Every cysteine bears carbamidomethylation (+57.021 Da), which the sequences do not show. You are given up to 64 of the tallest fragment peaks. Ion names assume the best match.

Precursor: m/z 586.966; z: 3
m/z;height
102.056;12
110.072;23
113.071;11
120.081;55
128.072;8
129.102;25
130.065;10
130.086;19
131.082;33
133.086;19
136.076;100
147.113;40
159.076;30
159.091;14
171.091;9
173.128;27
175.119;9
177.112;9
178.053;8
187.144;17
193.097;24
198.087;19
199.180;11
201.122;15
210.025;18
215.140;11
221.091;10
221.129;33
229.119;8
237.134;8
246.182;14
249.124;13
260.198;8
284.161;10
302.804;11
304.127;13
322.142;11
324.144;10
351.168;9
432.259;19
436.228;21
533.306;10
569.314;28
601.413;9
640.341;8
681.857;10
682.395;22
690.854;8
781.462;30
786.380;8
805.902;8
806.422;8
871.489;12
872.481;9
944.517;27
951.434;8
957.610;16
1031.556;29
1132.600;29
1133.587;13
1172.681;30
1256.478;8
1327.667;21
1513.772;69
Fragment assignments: 147.11 -> y1; 246.18 -> y2; 432.26 -> y3; 569.31 -> y4; 682.40 -> y5; 781.46 -> y6; 944.52 -> y7; 1031.56 -> y8; 1132.60 -> y9; 640.34 -> y10^2; 690.85 -> y11^2; 159.08 -> b2; 129.10 -> y1-18; 130.09 -> y1-17; 681.86 -> y11-18^2; 198.09 -> b3-18; 131.08 -> a2; 193.10 -> int. GY-28; 221.09 -> int. GY; 324.14 -> int. HW; 110.07 -> H immonium; 120.08 -> F immonium; 136.08 -> Y immonium; 159.09 -> W immonium
Putative peptide: ASGYTFTSYVLHWVK (prob. 99%)
Mods: none
Intensity explained: 52%
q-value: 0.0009
From protein: Fd (A2NXE2)
Residues: 25-39
Order not shown by the fragments: A1-S2, G3-Y4

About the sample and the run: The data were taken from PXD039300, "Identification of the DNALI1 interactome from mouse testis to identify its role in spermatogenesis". organism=Mus musculus. For digestion, trypsin was used. Fragment m/z values are singly charged equivalents where a charge could be assigned, and as recorded otherwise.